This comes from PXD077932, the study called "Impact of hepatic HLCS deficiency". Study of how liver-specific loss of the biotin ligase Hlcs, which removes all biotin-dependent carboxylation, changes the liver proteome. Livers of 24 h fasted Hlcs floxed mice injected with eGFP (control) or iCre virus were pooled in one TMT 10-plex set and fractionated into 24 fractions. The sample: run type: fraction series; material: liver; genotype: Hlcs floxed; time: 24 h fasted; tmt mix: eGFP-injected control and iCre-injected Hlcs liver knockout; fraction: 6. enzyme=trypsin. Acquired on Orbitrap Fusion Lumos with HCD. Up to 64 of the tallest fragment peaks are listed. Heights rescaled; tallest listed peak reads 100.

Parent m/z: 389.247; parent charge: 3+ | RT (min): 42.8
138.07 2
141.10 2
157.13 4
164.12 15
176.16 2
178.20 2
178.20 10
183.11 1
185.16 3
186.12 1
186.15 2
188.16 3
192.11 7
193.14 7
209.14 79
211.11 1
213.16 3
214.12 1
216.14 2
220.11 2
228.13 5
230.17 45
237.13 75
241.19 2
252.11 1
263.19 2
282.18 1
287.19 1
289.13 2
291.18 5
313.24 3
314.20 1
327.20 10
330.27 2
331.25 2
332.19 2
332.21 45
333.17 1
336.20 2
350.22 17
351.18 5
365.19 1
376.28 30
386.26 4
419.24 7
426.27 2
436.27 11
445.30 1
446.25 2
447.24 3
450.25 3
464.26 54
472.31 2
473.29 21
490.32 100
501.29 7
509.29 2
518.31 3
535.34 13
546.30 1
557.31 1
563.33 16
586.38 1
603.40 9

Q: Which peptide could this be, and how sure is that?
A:
1. HVLNVLNK(tmt), probability 0.99

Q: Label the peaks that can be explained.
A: 490.32 = y2, 209.14 = a2, 237.13 = b2, 464.26 = b4, 230.17 = intact tag, 332.21 = b3-H2O, 376.28 = y1, 473.29 = y2-NH3, 350.22 = b3, 563.33 = b5, 535.34 = a5, 436.27 = a4, 327.20 = VLN internal, 603.40 = y3, 228.13 = LN internal, 447.24 = b4-NH3, 213.16 = VL internal, 185.16 = VL-CO internal, 426.27 = VLNV internal, 472.31 = y2-H2O, 446.25 = b4-H2O, 586.38 = y3-NH3, 546.30 = b5-NH3, 214.12 = NV internal, 186.12 = NV-CO internal

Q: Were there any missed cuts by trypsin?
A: It has none.

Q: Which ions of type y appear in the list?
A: y1, y2 and y3.

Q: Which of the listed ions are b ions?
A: b2, b3, b4 and b5.